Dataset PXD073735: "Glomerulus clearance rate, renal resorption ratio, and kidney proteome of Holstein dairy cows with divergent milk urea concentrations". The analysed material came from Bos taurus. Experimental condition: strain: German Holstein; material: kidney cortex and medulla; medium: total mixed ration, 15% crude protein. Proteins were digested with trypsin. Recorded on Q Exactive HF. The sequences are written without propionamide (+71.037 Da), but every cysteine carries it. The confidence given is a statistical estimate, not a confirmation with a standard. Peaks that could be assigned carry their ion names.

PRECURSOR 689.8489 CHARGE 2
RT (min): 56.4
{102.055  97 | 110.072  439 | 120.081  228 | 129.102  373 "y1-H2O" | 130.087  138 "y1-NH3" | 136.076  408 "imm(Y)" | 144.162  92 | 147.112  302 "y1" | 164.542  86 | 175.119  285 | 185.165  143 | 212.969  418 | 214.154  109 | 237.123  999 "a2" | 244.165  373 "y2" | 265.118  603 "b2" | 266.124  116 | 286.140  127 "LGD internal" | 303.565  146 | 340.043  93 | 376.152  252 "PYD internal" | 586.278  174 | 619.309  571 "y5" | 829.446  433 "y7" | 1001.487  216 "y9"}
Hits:
1) TYLGDPIPYDPK (99%)
Mods: none
Molecular formula: C65H95N13O20
Precursor error: +1.2 ppm
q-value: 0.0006
Source protein: DGAT1/2-independent enzyme synthesizing storage lipids (TMEM68, Q0VCR6)
Position in protein: 276-287
Measured neutral mass: 1377.683 Da
Order not fixed by the main ion series: T1-Y2, G4-D5, P6-I7, P8-D10